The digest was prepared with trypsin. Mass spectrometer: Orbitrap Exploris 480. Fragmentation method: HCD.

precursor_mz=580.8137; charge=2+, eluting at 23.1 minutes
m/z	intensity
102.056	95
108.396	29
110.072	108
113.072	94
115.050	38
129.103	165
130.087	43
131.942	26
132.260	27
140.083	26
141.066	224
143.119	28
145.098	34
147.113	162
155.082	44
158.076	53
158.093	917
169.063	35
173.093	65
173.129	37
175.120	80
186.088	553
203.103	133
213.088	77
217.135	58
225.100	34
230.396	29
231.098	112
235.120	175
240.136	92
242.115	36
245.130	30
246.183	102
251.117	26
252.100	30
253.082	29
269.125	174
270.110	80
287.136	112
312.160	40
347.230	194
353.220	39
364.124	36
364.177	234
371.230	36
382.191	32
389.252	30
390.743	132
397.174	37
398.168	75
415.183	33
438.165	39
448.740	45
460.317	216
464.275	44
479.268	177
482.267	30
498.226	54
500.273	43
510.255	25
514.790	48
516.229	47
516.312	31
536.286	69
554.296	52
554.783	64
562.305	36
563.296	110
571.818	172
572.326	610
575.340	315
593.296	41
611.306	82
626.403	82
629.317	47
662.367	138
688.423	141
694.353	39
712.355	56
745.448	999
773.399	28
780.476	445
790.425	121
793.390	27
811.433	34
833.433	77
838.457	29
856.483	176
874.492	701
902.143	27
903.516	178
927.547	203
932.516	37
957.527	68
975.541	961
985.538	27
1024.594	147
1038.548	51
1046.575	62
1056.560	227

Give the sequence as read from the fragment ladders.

The neutral mass calculated from the precursor m/z 580.8137 and charge 2+ is 1159.613 Da.

y ions in order from the C-terminus, measured from water plus a proton (19.018):
y1 147.113: +128.095 = K
y2 246.183: +99.070 = V
y3 347.230: +101.047 = T
y4 460.317: +113.087 = L/I
y5 575.340: +115.023 = D
y6 688.423: +113.083 = L/I
y7 745.448: +57.025 = G
y8 874.492: +129.044 = E
y9 975.541: +101.049 = T
y10 1046.575: +71.034 = A
Interval from the last y ion to the full peptide (MH+): 114.05 = N

The b-ion series, read from the N-terminus, with a start of 1.007 (one proton):
b2 186.088: +185.081 = possibly A + N, or G + Q (order not shown)
b3 287.136: +101.048 = T

This spectrum was matched to NATEGLDLTVK, which has a computed mass of 1159.608 Da. Note that the steps do not separate L from I.

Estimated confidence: high, 99%
Explained peaks: 102.06 is imm(E), 129.10 is y1-18, 130.09 is y1-17, 145.10 is internal AT-28, 147.11 is y1, 155.08 is internal AT-18, 158.09 is a2, 169.06 is b2-17, 173.09 is internal AT, 186.09 is b2, 203.10 is internal TE-28, 213.09 is internal TE-18, 231.10 is internal TE, 246.18 is y2, 269.13 is b3-18, 270.11 is b3-17, 287.14 is b3, 347.23 is y3, 398.17 is b4-18, 415.18 is internal EGLD, 460.32 is y4, 479.27 is y9-18^2+, 514.79 is y10-18^2+, 575.34 is y5, 688.42 is y6, 745.45 is y7, 856.48 is y8-18, 874.49 is y8, 957.53 is y9-18, 975.54 is y9, 1046.58 is y10